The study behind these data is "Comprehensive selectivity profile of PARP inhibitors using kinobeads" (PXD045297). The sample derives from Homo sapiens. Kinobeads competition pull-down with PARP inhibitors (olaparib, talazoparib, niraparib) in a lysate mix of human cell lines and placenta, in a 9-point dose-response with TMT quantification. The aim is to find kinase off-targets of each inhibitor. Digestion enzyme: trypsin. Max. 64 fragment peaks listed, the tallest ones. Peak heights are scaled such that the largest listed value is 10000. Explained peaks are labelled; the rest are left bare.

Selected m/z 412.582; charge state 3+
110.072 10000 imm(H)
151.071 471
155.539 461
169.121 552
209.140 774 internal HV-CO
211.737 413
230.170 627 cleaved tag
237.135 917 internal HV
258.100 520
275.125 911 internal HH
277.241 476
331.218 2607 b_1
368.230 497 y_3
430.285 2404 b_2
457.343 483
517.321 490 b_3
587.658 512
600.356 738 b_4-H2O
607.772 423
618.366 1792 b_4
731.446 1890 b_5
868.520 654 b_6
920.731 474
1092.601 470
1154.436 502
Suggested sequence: (tmt)-TVSTLHHVL
Confidence: confident
Modifications: a TMT 6/10/11-plex tag on the N-terminus
Molecular formula: C53[13C]4H95N14[15N]O15
Monoisotopic mass: 1234.7237 Da
Matched intensity: 81%
Precursor neutral mass: 1234.724 Da
Termini: one end was not made by the enzyme